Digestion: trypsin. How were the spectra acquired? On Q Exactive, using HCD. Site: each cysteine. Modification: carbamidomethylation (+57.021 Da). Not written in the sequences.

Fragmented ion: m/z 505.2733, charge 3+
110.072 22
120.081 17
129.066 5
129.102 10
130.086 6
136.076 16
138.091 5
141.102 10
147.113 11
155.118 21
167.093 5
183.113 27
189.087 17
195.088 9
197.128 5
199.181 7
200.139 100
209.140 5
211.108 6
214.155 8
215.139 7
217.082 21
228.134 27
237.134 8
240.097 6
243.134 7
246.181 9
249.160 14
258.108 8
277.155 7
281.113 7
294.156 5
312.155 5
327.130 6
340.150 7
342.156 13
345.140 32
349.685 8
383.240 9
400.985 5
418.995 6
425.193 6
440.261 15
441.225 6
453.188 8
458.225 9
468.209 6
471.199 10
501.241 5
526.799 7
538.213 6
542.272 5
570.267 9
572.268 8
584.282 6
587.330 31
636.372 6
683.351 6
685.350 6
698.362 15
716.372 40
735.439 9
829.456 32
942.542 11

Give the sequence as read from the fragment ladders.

The 3+ precursor at m/z 505.2733 corresponds to a neutral mass of 1512.798 Da.

The y series goes from the C-terminus, and its starting value is water plus a proton (19.018):
y1 147.113: +128.095 = K
y2 246.181: +99.068 = V
y3 383.240: +137.059 = H
y4 440.261: +57.021 = G
y5 587.330: +147.069 = F
y6 716.372: +129.042 = E
y7 829.456: +113.084 = L/I
y8 942.542: +113.086 = L/I
Final y -> MH+: 571.26 = a stretch that the mass alone does not identify

b series from the N-terminal end, starting value H+ (1.007):
b2 228.134: +227.127 = a gap that fits A + R, or L/I + N, or Q + V (order open)
b ion 572.268: +344.134 = a stretch that the mass alone does not identify
b ion 685.350: +113.082 = L/I

So far the sequence reads [227.127][344.134]LLEFGHVK, with masses in place of the unread parts. Any L could be I.

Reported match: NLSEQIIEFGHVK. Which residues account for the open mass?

NL weighs 227.127, for the gap of 227.127.
SEQ weighs 344.133, for the gap of 344.134.
Peptide mass: 1512.794 Da (calculated).

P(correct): 99%
Annotated peaks: {"y1": 147.113, "y2": 246.181, "y3": 383.240, "y4": 440.261, "y5": 587.330, "y6": 716.372, "y7": 829.456, "y8": 942.542, "b2": 228.134, "b5": 572.268, "b6": 685.350, "y1-18": 129.102, "y1-17": 130.086, "y6-18": 698.362, "y6-18^2+": 349.685, "y9-18^2+": 526.799, "b2-17": 211.108, "a2": 200.139, "internal GH-28": 167.093, "internal SE-28": 189.087, "internal GH": 195.088, "internal HV-28": 209.140, "internal IE-28": 215.139, "internal SE": 217.082, "internal HV": 237.134, "internal EQ-18": 240.097, "internal IE": 243.134, "internal EQ": 258.108, "internal GHV": 294.156, "internal SEQ-18": 327.130, "internal FGH": 342.156, "internal SEQ": 345.140, "internal FGHV": 441.225, "internal LSEQ": 458.225, "internal EFGH": 471.199, "immonium H": 110.072, "immonium F": 120.081}